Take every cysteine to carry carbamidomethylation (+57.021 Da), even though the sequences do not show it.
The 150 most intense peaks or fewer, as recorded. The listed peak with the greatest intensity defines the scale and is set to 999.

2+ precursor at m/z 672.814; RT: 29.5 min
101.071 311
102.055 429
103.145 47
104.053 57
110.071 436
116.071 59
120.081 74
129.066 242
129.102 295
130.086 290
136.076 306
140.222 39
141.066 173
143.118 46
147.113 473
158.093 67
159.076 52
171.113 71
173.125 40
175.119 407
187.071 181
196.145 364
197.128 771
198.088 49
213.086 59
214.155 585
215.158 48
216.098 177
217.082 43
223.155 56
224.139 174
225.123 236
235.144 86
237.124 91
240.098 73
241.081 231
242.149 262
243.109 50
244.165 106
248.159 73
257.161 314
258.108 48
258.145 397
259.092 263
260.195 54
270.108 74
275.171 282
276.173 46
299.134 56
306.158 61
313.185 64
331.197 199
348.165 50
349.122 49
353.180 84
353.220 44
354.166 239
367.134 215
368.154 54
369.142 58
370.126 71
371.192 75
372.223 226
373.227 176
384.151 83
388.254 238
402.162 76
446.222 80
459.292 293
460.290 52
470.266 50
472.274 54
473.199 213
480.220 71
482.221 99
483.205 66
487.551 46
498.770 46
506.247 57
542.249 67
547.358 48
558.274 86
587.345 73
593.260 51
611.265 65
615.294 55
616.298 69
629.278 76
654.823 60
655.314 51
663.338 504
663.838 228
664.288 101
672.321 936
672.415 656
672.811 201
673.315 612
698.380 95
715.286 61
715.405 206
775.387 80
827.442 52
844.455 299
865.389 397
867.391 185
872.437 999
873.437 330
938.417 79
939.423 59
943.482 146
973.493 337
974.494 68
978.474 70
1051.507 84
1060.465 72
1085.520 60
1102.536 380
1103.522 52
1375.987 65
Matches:
- ADTNAPTDIDSPK - 99%
Share of listed intensity explained: 18%; Bond coverage: 8 of 12; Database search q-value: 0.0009; Measured neutral mass: 1343.613 Da; Residues the ladder does not order: A1-D2, T3-N4, T7-I9
Fragment ions: 129.102 = y1-H2O, 130.086 = y1-NH3, 147.113 = y1, 159.076 = a2, 187.071 = b2, 244.165 = y2, 270.108 = b3-H2O, 313.185 = y3-H2O, 331.197 = y3, 384.151 = b4-H2O, 402.162 = b4, 446.222 = y4, 473.199 = b5, 775.387 = y7, 872.437 = y8, 873.437 = y8 iso1, 943.482 = y9

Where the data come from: The sample comes from Homo sapiens. Frozen tumor tissue digested with trypsin; label-free nanoLC-MS/MS on Ultimate 3000 RSLC with EASY-Spray C18 50 cm column coupled to Q Exactive Plus, data-dependent top-15 HCD acquisition. Sample conditions: material: tumor tissue; clinical group: adamantinomatous craniopharyngioma. The peptides result from digestion with trypsin. The peptide ions were fragmented by HCD; the mass spectrometer was Q Exactive Plus.